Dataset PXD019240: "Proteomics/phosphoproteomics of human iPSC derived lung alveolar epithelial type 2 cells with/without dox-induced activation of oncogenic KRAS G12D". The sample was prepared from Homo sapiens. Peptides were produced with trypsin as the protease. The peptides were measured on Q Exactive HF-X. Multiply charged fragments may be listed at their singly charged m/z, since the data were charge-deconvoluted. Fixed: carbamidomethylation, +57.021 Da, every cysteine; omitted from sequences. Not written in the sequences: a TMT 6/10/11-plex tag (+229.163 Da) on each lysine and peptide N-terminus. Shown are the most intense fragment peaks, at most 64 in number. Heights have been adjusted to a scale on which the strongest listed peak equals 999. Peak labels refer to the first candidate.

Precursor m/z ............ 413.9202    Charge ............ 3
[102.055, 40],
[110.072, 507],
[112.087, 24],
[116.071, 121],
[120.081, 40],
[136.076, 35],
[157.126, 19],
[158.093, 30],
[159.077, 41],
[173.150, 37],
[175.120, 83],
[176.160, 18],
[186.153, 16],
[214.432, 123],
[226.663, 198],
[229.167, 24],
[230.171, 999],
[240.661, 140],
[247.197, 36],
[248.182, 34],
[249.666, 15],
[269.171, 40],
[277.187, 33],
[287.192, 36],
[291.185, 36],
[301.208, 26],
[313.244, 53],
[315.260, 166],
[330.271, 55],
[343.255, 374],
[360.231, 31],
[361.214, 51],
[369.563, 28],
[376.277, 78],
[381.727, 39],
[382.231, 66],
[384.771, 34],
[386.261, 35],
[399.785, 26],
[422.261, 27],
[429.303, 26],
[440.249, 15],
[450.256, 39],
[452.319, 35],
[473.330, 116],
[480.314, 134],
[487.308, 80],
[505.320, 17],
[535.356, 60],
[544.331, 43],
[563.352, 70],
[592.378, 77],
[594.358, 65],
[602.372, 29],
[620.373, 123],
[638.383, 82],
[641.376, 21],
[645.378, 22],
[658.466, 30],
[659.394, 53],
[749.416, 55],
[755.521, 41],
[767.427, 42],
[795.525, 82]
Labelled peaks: immonium E = 102.055, immonium H = 110.072, y1+ = 116.071, TG internal = 159.077, whole tag = 230.171, b2++ = 240.661, b3++ = 291.185, a1+ = 315.260, b1+ = 343.255, y6-H2O++ = 440.249, a2+ = 452.319, y2+ = 473.330, b2+ = 480.314, EK internal = 487.308, GEK internal = 544.331, b3-H2O+ = 563.352, y3+ = 602.372, b4-H2O+ = 620.373, b4+ = 638.383, TGEK internal = 645.378, y4+ = 659.394, b5-H2O+ = 749.416, b5+ = 767.427
Call: IHTGEKP (0.60); or LHTGEKP (0.40)
I/L variants: identical fragment masses.
Measured neutral mass: 1238.739 Da